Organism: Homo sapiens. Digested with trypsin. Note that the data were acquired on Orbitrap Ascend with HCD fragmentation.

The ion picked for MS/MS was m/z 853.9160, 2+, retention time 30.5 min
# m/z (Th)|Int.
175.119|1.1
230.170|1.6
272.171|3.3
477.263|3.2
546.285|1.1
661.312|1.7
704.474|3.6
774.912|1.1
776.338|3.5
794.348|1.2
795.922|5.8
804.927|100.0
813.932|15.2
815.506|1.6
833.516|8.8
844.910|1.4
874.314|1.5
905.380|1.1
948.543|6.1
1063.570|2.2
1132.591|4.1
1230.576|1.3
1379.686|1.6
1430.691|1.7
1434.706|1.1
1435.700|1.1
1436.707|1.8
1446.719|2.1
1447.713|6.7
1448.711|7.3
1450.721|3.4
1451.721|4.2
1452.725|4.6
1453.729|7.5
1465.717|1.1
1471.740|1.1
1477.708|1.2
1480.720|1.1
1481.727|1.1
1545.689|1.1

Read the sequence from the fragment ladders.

Precursor record: m/z 853.9160 | charge 2+ | neutral mass 1705.817 Da.

For the y series, read from the C-terminus and start from water plus a proton (19.018):
y1 175.119: +156.101 = R
y2 272.171: +97.052 = P
y3 704.474: +432.303 = K(+304.21)
y4 833.516: +129.042 = E
y5 948.543: +115.027 = D
y6 1063.570: +115.027 = D
y7 1230.576: +167.006 = S(+79.97)
Remainder from the last y ion to MH+: 476.25 = perhaps D + G, after taking off the terminal +304.21 (order unknown)

b fragments, read from the N-terminus, starting with one proton (1.007):
b2 477.263: +476.256 = perhaps D + G, after taking off the terminal +304.21 (order unknown)
b? 874.314: +397.051 = a gap (residues unknown)

What the steps support is [476.256]S[+79.9663]DDEK[+304.2071]PR; they leave the rest open.

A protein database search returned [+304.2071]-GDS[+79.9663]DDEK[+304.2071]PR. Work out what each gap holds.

[+304.2071]-GD weighs 476.256, for the gap of 476.256.
The peptide's calculated mass is 1705.817 Da.

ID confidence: almost certain
Ion assignments: 175.119: y1, 272.171: y2, 704.474: y3, 833.516: y4, 948.543: y5, 1063.570: y6, 1230.576: y7, 477.263: b2, 874.314: b5, 815.506: y4-H2O, 1132.591: y7-H3PO4, 546.285: b3-H3PO4, 661.312: b4-H3PO4, 776.338: b5-H3PO4, 905.380: b6-H3PO4, 804.927: p-H3PO4++, 844.910: p-H2O++